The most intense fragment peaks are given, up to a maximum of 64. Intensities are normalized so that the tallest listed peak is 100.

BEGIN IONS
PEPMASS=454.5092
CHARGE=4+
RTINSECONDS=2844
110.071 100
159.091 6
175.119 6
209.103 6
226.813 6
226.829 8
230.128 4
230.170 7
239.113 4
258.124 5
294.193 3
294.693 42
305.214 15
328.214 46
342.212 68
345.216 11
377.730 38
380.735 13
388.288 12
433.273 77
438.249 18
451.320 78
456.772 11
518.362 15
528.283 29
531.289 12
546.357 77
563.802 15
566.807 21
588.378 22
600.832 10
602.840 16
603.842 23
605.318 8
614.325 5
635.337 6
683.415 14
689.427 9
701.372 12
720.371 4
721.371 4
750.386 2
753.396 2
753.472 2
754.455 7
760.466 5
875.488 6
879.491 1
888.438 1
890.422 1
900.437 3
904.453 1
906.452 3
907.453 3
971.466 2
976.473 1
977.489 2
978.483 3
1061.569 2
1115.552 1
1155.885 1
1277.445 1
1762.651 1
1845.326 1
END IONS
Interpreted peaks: 110.07 -> imm. H; 159.09 -> imm. W; 209.10 -> internal HA; 230.13 -> internal AW-28; 239.11 -> internal TH; 258.12 -> internal AW; 294.69 -> y2^2; 305.21 -> whole tag; 342.21 -> b3^2; 345.22 -> y3^2; 377.73 -> b4^2; 380.74 -> y4^2; 433.27 -> b1; 438.25 -> y5^2; 451.32 -> y1; 518.36 -> a2; 528.28 -> b6^2; 531.29 -> y6^2; 546.36 -> b2; 563.80 -> b7^2; 566.81 -> y7^2; 588.38 -> y2; 605.32 -> b8-18^2; 614.33 -> b8^2; 635.34 -> y8^2; 683.42 -> b3; 689.43 -> y3; 754.46 -> b4; 760.47 -> y4; 875.49 -> y5; 1061.57 -> y6
Proposed peptide: (+304.21)-QLHAWN(+0.98)ATHK(+304.21) - 99%
Modified residues: a TMTpro tag on the N-terminus, deamidation on N6 and a TMTpro tag on K10 | Molecular formula: C70[13C]14H129N19[15N]4O21 | Theoretical neutral mass: 1814.0084 Da | Error: -0.4 ppm | Matched intensity: 78% | Bond coverage: 9 of 9 | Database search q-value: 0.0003 | Precursor neutral mass: 1814.008 Da

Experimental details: Digestion enzyme: trypsin. The mass spectrometer used for acquisition was Orbitrap Fusion Lumos.